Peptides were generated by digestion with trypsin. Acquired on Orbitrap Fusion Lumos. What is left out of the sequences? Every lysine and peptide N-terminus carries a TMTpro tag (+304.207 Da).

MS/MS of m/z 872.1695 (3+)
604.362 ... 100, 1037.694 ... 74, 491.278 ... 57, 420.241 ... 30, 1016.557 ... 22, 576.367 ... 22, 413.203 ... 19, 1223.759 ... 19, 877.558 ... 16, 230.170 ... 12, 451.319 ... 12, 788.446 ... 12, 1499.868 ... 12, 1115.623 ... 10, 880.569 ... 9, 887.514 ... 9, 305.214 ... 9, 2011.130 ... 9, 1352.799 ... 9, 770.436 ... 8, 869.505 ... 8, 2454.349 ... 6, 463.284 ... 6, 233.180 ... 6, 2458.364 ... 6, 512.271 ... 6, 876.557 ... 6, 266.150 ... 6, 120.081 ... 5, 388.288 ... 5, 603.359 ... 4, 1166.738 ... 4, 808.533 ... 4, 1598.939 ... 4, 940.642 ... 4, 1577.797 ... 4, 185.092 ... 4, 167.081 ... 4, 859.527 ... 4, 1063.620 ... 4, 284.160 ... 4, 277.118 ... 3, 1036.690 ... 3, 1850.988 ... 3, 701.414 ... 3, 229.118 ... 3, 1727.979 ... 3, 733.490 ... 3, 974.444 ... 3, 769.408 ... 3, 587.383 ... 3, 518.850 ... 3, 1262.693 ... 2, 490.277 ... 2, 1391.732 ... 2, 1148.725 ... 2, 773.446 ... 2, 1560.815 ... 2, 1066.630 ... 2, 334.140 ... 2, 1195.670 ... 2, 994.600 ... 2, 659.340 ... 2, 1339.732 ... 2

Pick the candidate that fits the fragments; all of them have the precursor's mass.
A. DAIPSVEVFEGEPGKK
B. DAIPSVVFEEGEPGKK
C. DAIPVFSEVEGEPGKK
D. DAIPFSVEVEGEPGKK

A. Count the b and y ions that match: 21 for A, 17 for B, 14 for C and 14 for D.

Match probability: 0.99
Peaks accounted for:
* 451.319 = y1
* 940.642 = y3
* 1037.694 = y4
* 1166.738 = y5
* 1223.759 = y6
* 1352.799 = y7
* 1499.868 = y8
* 1598.939 = y9
* 1727.979 = y10
* 2011.130 = y13
* 420.241 = b1
* 491.278 = b2
* 604.362 = b3
* 701.414 = b4
* 788.446 = b5
* 887.514 = b6
* 1016.557 = b7
* 1115.623 = b8
* 1262.693 = b9
* 1391.732 = b10
* 1577.797 = b12
* 1148.725 = y5-H2O
* 770.436 = b5-H2O
* 869.505 = b6-H2O
* 463.284 = a2
* 576.367 = a3
* 167.081 = internal PS-H2O
* 185.092 = internal PS
* 229.118 = internal VE
* 266.150 = internal PSV-H2O
* 277.118 = internal FE
* 284.160 = internal PSV
* 334.140 = internal FEG
* 413.203 = internal PSVE
* 512.271 = internal PSVEV
* 587.383 = internal PGK
* 659.340 = internal PSVEVF
* 120.081 = imm(F)
* 305.214 = intact tag